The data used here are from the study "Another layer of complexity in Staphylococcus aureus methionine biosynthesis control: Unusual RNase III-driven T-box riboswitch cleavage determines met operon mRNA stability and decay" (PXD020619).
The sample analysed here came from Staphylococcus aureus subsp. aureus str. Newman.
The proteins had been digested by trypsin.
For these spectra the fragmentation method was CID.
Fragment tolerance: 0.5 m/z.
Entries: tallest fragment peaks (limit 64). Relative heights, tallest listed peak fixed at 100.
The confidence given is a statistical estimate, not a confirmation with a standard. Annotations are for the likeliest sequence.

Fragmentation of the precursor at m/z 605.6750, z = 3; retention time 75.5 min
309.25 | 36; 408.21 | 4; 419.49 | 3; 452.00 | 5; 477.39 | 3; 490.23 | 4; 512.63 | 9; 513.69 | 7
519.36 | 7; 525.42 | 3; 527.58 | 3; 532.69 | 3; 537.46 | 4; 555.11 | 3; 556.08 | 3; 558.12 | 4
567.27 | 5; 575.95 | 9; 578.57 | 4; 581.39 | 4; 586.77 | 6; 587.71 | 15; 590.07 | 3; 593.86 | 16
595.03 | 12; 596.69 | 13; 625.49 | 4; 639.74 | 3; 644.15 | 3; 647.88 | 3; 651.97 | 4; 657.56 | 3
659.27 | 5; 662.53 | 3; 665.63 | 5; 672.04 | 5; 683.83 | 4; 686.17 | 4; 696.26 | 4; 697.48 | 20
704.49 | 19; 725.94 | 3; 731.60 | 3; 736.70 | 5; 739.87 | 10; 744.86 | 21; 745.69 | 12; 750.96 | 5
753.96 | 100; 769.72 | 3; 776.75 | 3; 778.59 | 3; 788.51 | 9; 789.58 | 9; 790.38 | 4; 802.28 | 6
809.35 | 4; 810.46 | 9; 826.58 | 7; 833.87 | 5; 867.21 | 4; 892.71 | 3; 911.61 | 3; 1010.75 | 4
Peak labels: 309.25 -> y3; 408.21 -> y4; 537.46 -> y5; 778.59 -> y7; 581.39 -> b5; 810.46 -> b8; 575.95 -> b11++; 704.49 -> b13++; 753.96 -> b14++; 744.86 -> b14-H2O++
Interpretation: R(+10)VIDSTGALNLQEVPGK(+8)
Conf.: 99%
Lower-ranked matches: none close
Modified residues: a heavy SILAC label on R1 and a heavy SILAC label on K17
Formula: C65[13C]12H133N17[15N]6O26
Monoisotopic mass: 1814.0017 Da
Mass error: +0.8 ppm
Cleavages seen: 7 of 16
Precursor neutral mass: 1814.003 Da